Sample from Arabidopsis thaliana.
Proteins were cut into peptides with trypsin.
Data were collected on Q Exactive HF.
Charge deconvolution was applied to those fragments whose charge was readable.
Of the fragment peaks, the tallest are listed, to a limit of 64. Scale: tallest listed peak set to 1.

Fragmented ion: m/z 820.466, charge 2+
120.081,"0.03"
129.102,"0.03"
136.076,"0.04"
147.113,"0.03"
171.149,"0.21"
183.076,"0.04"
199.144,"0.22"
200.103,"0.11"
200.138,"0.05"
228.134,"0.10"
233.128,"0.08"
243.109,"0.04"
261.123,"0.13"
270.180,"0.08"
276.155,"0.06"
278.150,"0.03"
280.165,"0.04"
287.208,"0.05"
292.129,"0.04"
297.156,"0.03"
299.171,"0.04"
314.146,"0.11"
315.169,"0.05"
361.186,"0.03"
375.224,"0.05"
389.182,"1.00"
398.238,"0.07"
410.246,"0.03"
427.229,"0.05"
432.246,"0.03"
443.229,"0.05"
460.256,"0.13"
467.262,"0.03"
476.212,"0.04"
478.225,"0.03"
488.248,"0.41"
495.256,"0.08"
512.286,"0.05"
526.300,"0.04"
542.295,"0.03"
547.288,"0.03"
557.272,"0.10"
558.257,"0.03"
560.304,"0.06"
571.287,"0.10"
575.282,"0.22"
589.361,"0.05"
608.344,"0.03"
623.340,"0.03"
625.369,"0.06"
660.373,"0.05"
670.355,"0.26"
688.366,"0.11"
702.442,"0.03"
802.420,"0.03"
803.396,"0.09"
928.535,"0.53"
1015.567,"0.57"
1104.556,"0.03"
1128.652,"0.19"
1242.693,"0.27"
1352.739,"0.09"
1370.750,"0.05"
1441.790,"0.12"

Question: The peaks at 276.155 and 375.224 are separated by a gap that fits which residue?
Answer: Between the peaks lies a gap of 99.069, matching valine (V), for which the residue mass is 99.068.

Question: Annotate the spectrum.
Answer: 147.113 (y1 +K); 276.155 (y2 +E); 375.224 (y3 +V); 589.361 (y5 +TL); 702.442 (y6 +L); 928.535 (y8 +PE); 1015.567 (y9 +S); 1128.652 (y10 +L); 1242.693 (y11 +N); 1370.750 (y12 +Q); 1441.790 (y13 +A); 199.144 (b2 +VV); 270.180 (b3 +A); 398.238 (b4 +Q); 512.286 (b5 +N); 625.369 (b6 +L); 129.102 (y1-18); 1352.739 (y12-18); 495.256 (b5-17); 608.344 (b6-17); 171.149 (a2); 200.103 (int(AQ)); 200.138 (int(NL-28)); 228.134 (int(NL)); 243.109 (int(QN)); 297.156 (int(NLS-18)); 299.171 (int(VAQ)); 314.146 (int(AQN)); 315.169 (int(NLS)); 427.229 (int(AQNL))

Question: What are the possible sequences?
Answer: VVAQNLSPELTLVEK (confidence 0.99)

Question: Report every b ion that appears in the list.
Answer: b2, b3, b4, b5 and b6.

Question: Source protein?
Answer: CBS domain-containing protein CBSCBSPB2 (CBSCBSPB2, Q9SJQ5), residues 279 to 293 (shared; other genes: 2).